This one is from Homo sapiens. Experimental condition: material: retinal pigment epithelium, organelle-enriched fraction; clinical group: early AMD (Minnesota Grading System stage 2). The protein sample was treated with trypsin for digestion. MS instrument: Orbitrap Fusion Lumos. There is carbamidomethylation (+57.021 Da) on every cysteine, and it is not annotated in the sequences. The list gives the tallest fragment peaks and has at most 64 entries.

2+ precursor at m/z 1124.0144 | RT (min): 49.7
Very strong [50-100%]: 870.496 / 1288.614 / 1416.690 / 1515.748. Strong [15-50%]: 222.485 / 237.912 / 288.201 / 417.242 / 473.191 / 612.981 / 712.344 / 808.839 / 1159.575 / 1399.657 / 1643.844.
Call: VEDEMQVQECEPEKVEIR (0.90)
Modified residues: only the fixed ones
Formula: C92H151N25O36S2
Calculated mass: 2246.0195 Da
Precursor error: -2.3 ppm
Share of listed intensity explained: 72%
Cleavages seen: 8 of 17
Identified fragments: 288.201 [y2 +IR], 417.242 [y3 +E], 870.496 [y7], 1159.575 [y9 +CE], 1288.614 [y10 +E], 1416.690 [y11 +Q], 1515.748 [y12 +V], 473.191 [b4], 1399.657 [y11-17]